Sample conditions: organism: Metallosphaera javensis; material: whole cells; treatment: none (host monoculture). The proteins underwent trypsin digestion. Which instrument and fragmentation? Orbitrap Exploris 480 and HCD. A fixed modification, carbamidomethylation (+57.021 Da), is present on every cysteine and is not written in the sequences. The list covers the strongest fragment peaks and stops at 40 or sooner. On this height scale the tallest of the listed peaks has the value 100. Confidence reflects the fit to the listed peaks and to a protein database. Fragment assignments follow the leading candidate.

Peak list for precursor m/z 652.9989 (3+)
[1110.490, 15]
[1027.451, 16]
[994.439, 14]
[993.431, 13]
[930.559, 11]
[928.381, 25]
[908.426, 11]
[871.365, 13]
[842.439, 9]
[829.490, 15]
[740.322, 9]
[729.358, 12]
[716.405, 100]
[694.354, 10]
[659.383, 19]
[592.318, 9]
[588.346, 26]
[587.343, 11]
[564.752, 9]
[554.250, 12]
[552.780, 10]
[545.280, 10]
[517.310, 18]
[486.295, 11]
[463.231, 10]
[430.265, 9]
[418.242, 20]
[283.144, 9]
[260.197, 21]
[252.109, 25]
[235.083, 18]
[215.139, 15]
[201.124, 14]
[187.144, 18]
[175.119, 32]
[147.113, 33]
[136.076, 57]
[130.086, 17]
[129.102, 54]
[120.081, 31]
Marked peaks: 716.405: y8+; 175.119: y1+; 588.346: y6+; 928.381: b9+; 418.242: y4+; 659.383: y7+; 517.310: y5+; 187.144: int TL-CO; 1027.451: b10+; 829.490: y9+; 215.139: int TL; 1110.490: b11-H2O+; 201.124: a2+; 871.365: b8+; 564.752: b11++; 740.322: b7+
Peptide call: VESEHSAMGVTLGAAVSGVR 99%
Mods: none
Chemical formula: C81H137N25O29S
Theoretical neutral mass: 1955.9735 Da
Precursor mass error: +0.7 ppm
Share of listed intensity explained: 46%
Bonds covered: 11 of 19
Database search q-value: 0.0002
Precursor neutral mass: 1955.975 Da